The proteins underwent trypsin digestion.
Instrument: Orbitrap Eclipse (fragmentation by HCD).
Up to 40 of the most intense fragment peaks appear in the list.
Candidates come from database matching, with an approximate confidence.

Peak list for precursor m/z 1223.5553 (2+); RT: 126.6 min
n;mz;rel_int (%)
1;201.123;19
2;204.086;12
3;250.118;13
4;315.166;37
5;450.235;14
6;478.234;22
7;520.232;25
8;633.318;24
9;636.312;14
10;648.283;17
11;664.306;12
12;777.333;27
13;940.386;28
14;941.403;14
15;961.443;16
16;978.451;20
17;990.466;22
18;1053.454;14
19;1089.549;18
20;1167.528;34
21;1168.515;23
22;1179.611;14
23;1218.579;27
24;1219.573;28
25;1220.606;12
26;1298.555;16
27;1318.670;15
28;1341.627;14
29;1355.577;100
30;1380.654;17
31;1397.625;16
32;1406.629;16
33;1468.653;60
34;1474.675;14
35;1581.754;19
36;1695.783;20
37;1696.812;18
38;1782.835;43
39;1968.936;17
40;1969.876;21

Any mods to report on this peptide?
No, none.

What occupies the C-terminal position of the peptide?
It is lysine (K).

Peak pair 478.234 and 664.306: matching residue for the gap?
That is a gap of 186.072, so it matches tryptophan (W) (residue mass 186.079).

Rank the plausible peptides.
SLNYWSNLLGMNIYEQDEEK
Reliability: high
Not ruled out: none close

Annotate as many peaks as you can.
mz,ion
1355.577,y11
1468.653,y12
1782.835,y15
315.166,b3
1167.528,y9
940.386,y7
777.333,y6
520.232,y4
478.234,b4
978.451,b8
1695.783,y14
201.123,b2
1581.754,y13
648.283,y5
1968.936,y16
961.443,b8-NH3
1298.555,y10
450.235,a4
1053.454,y8
636.312,a5
664.306,b5

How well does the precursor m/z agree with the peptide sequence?
The calculated m/z comes out at 1223.5652, for an error of -8.1 ppm.

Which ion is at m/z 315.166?
That peak, m/z 315.166, is b3: the first 3 residues (SLN), charge 1+.

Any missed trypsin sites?
Missed cleavages: none.